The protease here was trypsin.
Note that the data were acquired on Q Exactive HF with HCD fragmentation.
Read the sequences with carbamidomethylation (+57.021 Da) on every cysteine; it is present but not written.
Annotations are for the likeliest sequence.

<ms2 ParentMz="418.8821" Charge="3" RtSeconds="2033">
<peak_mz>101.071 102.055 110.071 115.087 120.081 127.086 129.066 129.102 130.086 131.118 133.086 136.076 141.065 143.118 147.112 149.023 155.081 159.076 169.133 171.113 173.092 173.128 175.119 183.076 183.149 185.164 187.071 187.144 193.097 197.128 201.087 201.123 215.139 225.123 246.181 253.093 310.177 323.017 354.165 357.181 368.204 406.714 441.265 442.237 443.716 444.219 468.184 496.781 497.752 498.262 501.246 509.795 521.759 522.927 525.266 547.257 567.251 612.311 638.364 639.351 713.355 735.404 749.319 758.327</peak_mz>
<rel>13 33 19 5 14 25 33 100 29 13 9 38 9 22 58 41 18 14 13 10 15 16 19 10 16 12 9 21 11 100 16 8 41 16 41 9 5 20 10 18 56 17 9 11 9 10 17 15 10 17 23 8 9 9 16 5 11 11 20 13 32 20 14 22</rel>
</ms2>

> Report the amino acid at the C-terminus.
Lysine, i.e. K.

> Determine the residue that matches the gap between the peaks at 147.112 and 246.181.
The gap amounts to 99.069; the matching residue is valine (V) at residue mass 99.068.

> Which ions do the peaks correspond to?
147.11 y1 +K, 246.18 y2 +V, 498.26 y4 +HD, 612.31 y5 +N, 713.36 y6 +T, 357.18 y6++, 406.71 y7++ +V, 442.24 y8++ +A, 129.10 y1-H2O, 130.09 y1-NH3, 497.75 y9-H2O++, 225.12 b2-H2O, 354.17 b3-H2O, 102.06 a1, 215.14 a2, 468.18 TNHD internal, 110.07 immonium H

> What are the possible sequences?
EIEAVTNHDVK
Chance of being right: 99%

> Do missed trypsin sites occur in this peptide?
No.

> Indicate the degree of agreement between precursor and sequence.
Calc. m/z 418.8823, error -0.6 ppm.